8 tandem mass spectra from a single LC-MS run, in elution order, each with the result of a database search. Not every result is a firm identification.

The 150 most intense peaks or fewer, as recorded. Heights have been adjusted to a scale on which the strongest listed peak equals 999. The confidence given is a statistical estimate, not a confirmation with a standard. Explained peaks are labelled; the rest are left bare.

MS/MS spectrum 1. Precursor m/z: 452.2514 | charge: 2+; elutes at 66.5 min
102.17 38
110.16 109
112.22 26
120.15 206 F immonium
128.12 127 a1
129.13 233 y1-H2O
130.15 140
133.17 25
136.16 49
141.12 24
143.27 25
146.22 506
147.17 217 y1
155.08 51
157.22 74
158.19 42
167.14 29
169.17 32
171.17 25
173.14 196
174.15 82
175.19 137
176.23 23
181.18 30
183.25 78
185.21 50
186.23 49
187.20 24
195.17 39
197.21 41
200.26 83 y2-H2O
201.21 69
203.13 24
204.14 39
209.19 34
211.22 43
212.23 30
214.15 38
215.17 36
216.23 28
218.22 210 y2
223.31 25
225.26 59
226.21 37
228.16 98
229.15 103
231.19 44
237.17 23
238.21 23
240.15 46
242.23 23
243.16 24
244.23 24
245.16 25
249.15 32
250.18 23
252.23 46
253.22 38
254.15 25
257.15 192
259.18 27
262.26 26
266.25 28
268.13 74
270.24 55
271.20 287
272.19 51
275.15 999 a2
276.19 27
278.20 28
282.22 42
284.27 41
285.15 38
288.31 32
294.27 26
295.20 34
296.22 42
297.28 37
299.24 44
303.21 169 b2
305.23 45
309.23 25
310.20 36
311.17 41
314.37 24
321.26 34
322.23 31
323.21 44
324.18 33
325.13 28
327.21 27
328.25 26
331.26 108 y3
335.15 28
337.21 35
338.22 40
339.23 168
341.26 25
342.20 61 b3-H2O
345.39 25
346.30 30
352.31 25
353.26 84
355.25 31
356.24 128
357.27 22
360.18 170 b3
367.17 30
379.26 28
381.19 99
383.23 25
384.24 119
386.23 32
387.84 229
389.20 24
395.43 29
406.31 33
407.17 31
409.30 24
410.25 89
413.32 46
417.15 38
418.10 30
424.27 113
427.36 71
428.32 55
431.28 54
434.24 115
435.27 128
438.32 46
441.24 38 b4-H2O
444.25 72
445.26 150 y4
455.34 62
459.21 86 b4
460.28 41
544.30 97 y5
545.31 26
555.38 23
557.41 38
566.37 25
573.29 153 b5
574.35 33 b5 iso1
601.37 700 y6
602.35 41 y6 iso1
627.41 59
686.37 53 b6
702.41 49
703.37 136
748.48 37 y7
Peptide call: [Delta:H(2)C(2)]-EFGVNLAK
Probability: 0.90
Modified residues: an acetaldehyde adduct on the N-terminus | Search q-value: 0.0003 | Precursor neutral mass: 902.488 Da

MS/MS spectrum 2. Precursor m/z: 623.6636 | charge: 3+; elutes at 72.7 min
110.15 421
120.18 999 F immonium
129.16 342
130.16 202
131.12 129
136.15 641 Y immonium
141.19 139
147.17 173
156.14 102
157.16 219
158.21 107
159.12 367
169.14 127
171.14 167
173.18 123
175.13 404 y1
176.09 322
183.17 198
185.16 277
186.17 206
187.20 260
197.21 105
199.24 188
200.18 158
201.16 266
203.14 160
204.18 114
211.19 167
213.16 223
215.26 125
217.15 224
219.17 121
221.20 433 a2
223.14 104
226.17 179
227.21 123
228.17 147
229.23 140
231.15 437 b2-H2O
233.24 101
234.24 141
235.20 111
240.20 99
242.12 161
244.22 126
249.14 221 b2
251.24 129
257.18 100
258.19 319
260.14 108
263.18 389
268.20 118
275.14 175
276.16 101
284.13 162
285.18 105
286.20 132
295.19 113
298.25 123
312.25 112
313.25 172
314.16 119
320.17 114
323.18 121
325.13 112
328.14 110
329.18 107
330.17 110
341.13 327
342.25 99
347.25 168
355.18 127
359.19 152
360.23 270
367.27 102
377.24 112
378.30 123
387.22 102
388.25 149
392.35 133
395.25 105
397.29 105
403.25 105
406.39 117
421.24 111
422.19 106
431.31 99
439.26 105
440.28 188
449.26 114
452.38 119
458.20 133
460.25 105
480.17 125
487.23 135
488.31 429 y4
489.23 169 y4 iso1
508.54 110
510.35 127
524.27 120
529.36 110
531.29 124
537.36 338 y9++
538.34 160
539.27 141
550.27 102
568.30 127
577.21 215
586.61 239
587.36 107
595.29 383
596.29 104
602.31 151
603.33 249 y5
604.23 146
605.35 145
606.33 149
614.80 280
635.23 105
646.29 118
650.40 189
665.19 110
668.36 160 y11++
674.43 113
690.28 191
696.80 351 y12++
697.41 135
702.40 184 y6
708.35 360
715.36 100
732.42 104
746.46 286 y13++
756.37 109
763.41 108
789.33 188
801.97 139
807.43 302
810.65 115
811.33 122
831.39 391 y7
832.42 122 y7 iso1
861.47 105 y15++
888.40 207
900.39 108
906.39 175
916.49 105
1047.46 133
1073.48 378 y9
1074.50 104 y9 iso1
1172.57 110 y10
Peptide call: FTEVGYVGK[Carbamidomethyl]EVDSIIR
Probability: 0.70
Precursor neutral mass: 1867.969 Da

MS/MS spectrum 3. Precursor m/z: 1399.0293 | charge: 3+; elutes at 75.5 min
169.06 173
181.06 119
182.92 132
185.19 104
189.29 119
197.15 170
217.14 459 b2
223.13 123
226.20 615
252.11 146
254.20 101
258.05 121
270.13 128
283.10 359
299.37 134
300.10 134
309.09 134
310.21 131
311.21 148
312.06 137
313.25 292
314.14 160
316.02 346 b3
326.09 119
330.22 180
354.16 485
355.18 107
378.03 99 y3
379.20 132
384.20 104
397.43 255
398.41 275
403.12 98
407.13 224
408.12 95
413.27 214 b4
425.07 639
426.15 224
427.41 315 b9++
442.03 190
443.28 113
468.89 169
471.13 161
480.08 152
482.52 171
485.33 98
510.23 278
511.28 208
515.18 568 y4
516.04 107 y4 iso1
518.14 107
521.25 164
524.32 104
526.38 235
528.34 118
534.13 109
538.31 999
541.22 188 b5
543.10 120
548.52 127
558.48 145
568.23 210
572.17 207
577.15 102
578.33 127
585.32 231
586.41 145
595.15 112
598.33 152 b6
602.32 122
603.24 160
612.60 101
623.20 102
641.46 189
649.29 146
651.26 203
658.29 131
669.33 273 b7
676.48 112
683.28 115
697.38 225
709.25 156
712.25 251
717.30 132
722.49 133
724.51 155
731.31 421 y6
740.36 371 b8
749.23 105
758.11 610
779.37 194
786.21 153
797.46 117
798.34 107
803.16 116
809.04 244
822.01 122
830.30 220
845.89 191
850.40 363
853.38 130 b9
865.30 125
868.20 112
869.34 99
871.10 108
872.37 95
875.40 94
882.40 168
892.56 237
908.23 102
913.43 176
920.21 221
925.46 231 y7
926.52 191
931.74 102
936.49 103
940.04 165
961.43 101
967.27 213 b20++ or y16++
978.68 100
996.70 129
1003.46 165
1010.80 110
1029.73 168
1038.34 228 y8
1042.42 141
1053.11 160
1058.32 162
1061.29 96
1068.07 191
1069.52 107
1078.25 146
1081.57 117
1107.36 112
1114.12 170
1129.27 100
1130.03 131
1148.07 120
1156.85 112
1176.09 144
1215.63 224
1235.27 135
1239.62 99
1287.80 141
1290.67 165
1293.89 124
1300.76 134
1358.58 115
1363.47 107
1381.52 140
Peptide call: TDVPQGAAILGAISGAHHVHQMAEHYGVPVILH[Carbamidomethyl]TDHC[Carbamidomethyl]AK
Probability: 0.15
Alternatives: TDVPQGAAILGAISGAHHVHQMAEH[Carbamidomethyl]YGVPVILHTDHC[Carbamidomethyl]AK - 0.05; TDVPQGAAILGAISGAH[Carbamidomethyl]HVHQMAEHYGVPVILHTDHC[Carbamidomethyl]AK - 0.05
Precursor neutral mass: 4194.066 Da

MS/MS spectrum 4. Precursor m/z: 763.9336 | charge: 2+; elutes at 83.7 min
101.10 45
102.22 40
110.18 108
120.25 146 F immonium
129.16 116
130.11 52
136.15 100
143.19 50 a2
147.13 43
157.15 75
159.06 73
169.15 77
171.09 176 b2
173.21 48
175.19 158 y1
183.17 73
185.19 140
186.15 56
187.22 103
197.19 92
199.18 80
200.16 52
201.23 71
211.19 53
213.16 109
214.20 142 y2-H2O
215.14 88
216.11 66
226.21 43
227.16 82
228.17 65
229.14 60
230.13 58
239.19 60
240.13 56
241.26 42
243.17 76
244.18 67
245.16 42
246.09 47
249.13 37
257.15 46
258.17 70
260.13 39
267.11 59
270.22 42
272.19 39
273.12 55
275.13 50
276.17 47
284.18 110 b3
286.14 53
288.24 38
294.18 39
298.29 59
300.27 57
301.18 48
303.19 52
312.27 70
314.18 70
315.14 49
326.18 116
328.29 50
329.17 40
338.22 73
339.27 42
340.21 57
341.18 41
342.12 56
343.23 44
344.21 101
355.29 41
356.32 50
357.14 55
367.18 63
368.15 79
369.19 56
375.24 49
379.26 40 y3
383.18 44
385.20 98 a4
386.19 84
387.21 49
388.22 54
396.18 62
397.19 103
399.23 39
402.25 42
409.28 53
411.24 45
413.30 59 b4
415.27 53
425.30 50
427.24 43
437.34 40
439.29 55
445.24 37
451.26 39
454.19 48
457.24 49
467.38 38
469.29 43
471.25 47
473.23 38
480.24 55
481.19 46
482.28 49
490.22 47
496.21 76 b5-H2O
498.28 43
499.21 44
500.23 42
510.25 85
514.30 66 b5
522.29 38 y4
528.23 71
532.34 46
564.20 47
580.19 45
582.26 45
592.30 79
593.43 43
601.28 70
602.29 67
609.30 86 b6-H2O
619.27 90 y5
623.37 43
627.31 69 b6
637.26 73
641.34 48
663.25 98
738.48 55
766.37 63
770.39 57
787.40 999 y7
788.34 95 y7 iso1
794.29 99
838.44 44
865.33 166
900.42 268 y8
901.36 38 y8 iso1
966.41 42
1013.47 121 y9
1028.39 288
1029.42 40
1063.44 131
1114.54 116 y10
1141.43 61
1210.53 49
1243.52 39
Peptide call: VALETLLPAPE[Methyl]FGR
Probability: 0.80
Precursor neutral mass: 1525.853 Da

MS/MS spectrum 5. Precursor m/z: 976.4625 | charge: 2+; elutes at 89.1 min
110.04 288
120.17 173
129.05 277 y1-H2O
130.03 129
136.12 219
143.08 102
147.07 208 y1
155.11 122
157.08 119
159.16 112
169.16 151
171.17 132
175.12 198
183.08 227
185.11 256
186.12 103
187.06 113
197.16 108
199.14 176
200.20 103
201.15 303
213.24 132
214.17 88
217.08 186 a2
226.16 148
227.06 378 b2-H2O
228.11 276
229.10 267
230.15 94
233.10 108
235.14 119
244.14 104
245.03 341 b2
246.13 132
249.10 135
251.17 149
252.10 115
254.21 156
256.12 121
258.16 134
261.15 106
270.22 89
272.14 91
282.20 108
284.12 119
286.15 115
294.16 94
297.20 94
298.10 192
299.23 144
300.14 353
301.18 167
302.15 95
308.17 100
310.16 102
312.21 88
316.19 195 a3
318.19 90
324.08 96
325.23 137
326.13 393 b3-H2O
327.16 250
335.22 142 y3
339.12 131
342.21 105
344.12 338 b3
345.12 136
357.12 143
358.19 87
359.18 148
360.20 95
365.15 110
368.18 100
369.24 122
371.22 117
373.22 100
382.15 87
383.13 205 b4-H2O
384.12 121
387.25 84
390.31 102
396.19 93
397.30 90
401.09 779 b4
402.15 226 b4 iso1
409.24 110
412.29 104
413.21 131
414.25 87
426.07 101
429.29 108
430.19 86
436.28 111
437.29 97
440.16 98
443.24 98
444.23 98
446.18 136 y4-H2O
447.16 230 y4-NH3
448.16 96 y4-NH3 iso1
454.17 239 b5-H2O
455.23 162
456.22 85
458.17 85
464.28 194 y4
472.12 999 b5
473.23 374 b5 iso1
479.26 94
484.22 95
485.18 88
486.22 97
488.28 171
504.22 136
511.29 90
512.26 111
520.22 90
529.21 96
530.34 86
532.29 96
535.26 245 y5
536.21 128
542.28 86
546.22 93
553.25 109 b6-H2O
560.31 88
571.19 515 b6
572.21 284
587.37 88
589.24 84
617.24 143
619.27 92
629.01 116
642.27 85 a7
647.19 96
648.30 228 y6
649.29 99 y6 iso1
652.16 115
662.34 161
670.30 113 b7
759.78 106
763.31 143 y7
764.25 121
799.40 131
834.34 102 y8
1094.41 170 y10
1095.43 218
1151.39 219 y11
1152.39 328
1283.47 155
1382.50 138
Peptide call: [Acetyl]-DSVGAVVMGPYADLAEGMK
Probability: 0.85
Modified residues: acetylation on the N-terminus | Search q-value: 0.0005 | Precursor neutral mass: 1950.910 Da

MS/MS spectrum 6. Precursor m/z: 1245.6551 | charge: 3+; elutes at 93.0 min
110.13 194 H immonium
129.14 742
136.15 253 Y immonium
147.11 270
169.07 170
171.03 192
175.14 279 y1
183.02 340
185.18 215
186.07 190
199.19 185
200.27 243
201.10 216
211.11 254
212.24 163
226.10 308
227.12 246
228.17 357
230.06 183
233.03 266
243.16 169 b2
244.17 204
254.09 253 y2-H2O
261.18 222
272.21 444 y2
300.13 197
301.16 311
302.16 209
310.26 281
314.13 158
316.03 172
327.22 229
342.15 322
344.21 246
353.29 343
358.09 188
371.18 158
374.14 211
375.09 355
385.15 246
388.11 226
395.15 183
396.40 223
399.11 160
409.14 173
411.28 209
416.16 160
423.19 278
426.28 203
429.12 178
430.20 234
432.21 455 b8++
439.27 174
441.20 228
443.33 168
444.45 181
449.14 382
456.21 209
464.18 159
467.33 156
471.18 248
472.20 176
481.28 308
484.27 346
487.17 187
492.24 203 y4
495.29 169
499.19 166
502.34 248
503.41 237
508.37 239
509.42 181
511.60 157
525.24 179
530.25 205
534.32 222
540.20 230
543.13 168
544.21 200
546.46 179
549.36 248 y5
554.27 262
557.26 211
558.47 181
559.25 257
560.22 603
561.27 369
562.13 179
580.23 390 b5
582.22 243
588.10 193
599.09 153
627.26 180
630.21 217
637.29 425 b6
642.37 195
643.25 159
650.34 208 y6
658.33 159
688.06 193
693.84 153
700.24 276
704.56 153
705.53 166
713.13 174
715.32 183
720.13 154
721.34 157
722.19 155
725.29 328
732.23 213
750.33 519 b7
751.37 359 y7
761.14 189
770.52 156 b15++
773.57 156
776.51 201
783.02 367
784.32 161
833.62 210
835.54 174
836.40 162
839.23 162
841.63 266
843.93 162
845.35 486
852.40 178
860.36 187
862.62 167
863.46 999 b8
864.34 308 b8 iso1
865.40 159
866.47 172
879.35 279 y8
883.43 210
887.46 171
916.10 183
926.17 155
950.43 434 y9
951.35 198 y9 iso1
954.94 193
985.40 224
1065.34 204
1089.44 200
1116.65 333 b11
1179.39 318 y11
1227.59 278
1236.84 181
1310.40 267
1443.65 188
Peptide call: ELLSHGLLPGVVQVPYNGQPIVLMNDAQTTGGYPR picked at isotope +1
Probability: 0.85
Modified residues: none | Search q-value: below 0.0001 | Precursor neutral mass: 3733.943 Da (M+1 peak)

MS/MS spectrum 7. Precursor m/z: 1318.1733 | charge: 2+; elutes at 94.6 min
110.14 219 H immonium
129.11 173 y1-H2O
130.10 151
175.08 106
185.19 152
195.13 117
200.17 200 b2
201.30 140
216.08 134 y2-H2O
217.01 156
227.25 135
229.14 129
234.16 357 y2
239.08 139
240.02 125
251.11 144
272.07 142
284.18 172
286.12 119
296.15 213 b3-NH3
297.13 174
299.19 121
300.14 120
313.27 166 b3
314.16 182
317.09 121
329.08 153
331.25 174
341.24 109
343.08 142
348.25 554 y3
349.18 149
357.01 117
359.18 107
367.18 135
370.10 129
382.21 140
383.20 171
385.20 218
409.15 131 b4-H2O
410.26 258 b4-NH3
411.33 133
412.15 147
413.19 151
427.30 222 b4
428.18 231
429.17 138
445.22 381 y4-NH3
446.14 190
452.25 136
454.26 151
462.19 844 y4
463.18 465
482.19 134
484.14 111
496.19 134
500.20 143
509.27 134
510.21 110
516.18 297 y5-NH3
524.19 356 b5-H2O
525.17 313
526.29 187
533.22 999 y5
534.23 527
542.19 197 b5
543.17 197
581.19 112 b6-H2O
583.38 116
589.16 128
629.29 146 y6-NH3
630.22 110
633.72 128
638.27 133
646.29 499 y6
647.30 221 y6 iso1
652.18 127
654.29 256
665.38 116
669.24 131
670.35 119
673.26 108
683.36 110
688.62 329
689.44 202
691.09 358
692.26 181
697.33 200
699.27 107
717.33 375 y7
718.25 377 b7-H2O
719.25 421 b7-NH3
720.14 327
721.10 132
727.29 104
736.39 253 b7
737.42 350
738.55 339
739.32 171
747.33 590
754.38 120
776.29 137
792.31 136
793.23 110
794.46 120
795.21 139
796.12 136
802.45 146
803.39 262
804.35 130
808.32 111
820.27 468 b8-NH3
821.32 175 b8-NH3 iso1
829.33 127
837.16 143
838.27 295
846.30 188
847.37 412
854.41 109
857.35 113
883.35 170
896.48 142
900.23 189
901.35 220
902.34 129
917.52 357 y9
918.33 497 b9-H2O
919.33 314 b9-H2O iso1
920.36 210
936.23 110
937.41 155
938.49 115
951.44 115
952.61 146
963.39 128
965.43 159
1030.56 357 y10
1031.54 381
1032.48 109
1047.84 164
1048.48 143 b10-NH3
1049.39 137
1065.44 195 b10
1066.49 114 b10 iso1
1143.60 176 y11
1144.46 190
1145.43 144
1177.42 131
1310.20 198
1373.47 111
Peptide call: QALNN[Deamidated]GHTVEQAEVLLAEALANNSK
Probability: 0.85
Alternatives: QALN[Deamidated]NGHTVEQAEVLLAEALANNSK - 0.05
Modified residues: deamidation on N5 | Protein: Uncharacterized protein (SPN3US_0038, G5DED1) | Precursor neutral mass: 2634.332 Da

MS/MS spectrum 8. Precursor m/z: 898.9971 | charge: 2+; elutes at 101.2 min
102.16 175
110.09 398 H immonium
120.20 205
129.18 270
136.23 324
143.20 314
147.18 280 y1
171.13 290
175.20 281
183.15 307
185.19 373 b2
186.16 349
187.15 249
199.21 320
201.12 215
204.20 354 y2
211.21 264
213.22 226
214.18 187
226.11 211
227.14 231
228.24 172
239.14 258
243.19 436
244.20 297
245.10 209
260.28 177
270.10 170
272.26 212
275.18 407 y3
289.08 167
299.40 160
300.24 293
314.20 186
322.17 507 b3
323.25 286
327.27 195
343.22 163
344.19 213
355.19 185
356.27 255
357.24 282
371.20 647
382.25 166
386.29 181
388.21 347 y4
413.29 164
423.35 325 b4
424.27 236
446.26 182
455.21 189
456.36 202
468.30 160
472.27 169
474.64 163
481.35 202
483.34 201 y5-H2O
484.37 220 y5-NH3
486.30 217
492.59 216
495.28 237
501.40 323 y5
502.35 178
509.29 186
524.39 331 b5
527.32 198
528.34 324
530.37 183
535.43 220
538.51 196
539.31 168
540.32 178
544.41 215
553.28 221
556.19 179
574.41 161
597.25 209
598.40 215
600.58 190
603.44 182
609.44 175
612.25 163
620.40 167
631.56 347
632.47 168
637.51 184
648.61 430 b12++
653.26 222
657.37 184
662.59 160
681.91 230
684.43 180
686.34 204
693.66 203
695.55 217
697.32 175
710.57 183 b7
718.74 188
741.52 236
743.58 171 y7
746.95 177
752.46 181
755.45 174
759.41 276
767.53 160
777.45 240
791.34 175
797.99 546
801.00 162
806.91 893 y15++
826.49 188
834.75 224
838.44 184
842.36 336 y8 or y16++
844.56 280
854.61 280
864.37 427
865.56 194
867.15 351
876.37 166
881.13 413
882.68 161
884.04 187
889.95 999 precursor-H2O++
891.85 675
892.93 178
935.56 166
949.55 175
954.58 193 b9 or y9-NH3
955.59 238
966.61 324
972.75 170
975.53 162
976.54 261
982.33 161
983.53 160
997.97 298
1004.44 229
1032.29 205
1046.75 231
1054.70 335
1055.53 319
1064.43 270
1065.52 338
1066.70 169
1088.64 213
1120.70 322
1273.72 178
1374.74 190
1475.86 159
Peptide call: LAHTTSVDEVLELLAGK picked at isotope +1
Probability: 0.99
Modified residues: none | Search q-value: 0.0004 | Precursor neutral mass: 1795.980 Da (M+1 peak)

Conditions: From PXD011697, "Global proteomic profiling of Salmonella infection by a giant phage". Sample organism: Salmonella phage SPN3US. Sample details: material: cells; medium: M9CA medium with glucose. Proteins were digested with trypsin. Instrument: Orbitrap Fusion Lumos. Low-resolution MS/MS; allow 0.5 m/z on fragment masses.